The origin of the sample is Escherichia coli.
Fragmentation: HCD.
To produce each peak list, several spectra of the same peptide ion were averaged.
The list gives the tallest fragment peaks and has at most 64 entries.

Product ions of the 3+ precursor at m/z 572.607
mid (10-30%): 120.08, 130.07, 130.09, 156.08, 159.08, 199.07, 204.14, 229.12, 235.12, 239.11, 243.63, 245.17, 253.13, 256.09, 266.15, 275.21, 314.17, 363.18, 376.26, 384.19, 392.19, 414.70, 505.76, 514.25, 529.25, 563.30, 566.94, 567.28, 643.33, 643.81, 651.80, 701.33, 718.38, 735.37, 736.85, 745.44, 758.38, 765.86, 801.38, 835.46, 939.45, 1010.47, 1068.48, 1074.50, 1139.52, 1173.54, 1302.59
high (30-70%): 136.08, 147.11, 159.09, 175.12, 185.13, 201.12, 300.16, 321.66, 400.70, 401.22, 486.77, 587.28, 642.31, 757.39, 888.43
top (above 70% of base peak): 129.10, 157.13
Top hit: GRYHQWMNELPER, probability 99%
Theoretical neutral mass: 1714.7998 Da | Backbone bonds with an ion: 7 of 12 | Protein: Cellulose synthase catalytic subunit [UDP-forming] (bcsA, P37653)
Peaks accounted for:
mz,ion
136.08,imm. Y
159.09,imm. W
175.12,y1+
321.66,b5++
384.19,y3-NH3+
401.22,y3+
414.70,b6++
514.25,b4+
529.25,y8-NH3++
566.94,precursor-NH3+++
567.28,precursor-NH3+++ isotope
642.31,b5+
643.33,y5+
757.39,y6+
758.38,y6+ isotope
888.43,y7+
1074.50,y8+